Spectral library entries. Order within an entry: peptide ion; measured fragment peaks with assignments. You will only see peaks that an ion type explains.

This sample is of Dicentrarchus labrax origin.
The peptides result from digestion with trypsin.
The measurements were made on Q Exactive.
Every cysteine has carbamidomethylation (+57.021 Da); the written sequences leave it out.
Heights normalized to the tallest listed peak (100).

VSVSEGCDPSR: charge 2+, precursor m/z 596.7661
84.045, 39 imm E-18;
102.056, 41 imm E;
159.113, 69 a(2);
175.119, 40 y(1);
187.108, 66 b(2);
268.166, 22 b(3)-18;
359.204, 100 y(3);
691.284, 78 y(6);
907.357, 84 y(8)
Estimated confidence: 99%

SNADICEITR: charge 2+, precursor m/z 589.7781
84.045, 4 imm E-18;
86.097, 31 imm L/I;
87.056, 4 imm N;
88.040, 3 imm D;
133.043, 4 imm C(cam);
158.092, 6 y(1)-17;
174.087, 9 a(2);
175.119, 22 y(1);
184.072, 3 b(2)-18;
185.056, 19 b(2)-17;
186.088, 7 int NA;
187.071, 2 int AD;
202.082, 100 b(2);
255.109, 3 b(3)-18;
256.093, 17 b(3)-17;
259.140, 4 y(2)-17;
273.119, 19 b(3);
276.167, 17 y(2);
290.081, 8 int CE;
300.155, 2 int ADI;
301.114, 3 int NAD;
370.135, 5 b(4)-18;
371.120, 31 b(4)-17;
372.225, 2 y(3)-17;
388.146, 18 b(4);
389.251, 16 y(3);
396.208, 3 y(6)(2+);
403.164, 7 int ICE;
473.236, 2 a(5);
483.220, 3 b(5)-18;
484.205, 3 b(5)-17;
500.284, 2 y(4)-18;
501.232, 3 b(5);
518.192, 2 int DICE;
518.293, 26 y(4);
660.313, 3 y(5)-18;
661.301, 3 y(5)-17;
678.323, 96 y(5);
791.407, 51 y(6);
906.434, 43 y(7);
977.471, 30 y(8)
Estimated confidence: 99%